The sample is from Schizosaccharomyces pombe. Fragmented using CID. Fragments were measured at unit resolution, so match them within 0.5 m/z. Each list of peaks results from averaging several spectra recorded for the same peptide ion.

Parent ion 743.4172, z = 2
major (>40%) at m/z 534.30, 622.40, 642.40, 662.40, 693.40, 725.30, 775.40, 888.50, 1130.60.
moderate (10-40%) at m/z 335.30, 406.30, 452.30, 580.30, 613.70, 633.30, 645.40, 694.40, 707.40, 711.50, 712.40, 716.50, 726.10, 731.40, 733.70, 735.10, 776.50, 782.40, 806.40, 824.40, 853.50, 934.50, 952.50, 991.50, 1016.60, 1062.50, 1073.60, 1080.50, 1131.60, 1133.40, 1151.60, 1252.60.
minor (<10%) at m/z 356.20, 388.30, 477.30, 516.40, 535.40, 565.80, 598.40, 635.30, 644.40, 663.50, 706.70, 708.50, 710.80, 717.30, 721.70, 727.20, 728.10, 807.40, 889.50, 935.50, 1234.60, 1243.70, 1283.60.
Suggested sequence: ELLGGQLLQGAATSK, near certain
Theoretical neutral mass: 1484.8199 Da
From protein: Glycerol-3-phosphate dehydrogenase [NAD(+)] 1 (gpd1, P21696)
Taxon: Schizosaccharomyces pombe
Stretches of unproven order: E1-L2, S14-K15
What each peak is:
y3: 335.30
b3: 356.20
y8 2+ or y4-H2O: 388.30
y4: 406.30
b5-H2O: 452.30
y5: 477.30
y6-H2O: 516.40
y6: 534.30
y6 13C: 535.40
y12 2+: 565.80
b6-H2O: 580.30
b6: 598.40
y13 2+: 622.40
y7: 662.40
y7 13C: 663.50
b7-H2O: 693.40
b7: 711.50
y8: 775.40
y8 13C: 776.50
b8-H2O: 806.40
b8: 824.40
y9: 888.50
y9 13C: 889.50
b9-H2O: 934.50
b9: 952.50
b10-H2O: 991.50
y10: 1016.60
b11-H2O: 1062.50
y11: 1073.60
b11: 1080.50
y12: 1130.60
y12 13C: 1131.60
b12: 1151.60
b13-H2O: 1234.60
y13: 1243.70
b13: 1252.60